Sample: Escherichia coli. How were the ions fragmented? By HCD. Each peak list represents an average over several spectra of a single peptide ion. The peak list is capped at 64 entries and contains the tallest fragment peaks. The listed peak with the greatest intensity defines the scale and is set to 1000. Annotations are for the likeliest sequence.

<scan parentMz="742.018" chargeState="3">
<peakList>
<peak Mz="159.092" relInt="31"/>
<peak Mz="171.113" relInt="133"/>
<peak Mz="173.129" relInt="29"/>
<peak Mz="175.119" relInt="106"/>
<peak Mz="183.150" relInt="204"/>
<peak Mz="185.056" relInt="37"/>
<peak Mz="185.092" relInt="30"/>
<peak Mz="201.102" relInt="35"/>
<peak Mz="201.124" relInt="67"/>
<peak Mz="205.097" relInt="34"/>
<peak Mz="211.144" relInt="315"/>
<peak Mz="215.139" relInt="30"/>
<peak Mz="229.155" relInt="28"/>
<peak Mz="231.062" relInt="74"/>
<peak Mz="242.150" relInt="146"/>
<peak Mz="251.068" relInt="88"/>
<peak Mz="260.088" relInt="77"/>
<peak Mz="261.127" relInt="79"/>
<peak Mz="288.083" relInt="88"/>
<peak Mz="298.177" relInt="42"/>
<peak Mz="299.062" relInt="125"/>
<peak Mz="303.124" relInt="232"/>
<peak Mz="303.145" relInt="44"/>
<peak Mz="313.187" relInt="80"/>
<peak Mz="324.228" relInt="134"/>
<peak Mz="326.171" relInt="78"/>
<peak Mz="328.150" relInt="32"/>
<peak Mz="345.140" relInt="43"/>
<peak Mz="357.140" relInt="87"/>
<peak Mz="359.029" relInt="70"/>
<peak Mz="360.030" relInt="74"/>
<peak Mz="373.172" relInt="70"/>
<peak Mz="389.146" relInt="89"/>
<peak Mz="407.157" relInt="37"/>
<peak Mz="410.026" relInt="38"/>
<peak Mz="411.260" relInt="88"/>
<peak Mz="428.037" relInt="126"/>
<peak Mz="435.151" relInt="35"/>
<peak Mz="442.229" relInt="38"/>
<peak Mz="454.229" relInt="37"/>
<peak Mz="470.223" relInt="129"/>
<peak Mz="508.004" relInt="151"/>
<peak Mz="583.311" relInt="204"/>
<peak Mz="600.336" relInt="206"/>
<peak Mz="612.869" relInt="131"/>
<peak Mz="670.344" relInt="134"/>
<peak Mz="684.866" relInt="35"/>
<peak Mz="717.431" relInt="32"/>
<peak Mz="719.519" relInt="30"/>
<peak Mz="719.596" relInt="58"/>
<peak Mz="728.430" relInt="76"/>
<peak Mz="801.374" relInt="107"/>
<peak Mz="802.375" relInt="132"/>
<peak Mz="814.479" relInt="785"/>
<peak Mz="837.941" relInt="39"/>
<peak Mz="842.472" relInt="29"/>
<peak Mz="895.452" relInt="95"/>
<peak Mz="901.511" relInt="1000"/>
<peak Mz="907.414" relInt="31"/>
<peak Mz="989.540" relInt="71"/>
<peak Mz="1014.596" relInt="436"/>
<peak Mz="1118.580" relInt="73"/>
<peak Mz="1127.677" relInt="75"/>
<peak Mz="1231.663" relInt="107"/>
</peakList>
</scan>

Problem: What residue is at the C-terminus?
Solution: K, that is, lysine.

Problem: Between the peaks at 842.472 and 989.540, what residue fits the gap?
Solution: With a residue mass of 147.068, phenylalanine (F) matches the gap of 147.068.

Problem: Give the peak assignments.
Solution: {"229.155": "y2-NH3", "231.062": "b2", "260.088": "a3", "288.083": "b3", "407.157": "a4", "435.151": "b4", "583.311": "y5-NH3", "600.336": "y5", "728.430": "y6", "837.941": "y15++", "842.472": "y7", "895.452": "y16++", "989.540": "y8", "1118.580": "y9", "1231.663": "y10"}

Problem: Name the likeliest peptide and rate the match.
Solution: N[+0.9840]N[+0.9840]GFDGTDAVLEFNKPEQVK (firm, 99%)

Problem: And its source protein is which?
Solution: sn-glycerol-3-phosphate-binding periplasmic protein UgpB (ugpB, P0AG80), residues 213 to 232.

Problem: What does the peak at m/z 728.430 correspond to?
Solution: m/z 728.430 is identified as y6, representing the last 6 residues (KPEQVK), charge 1+.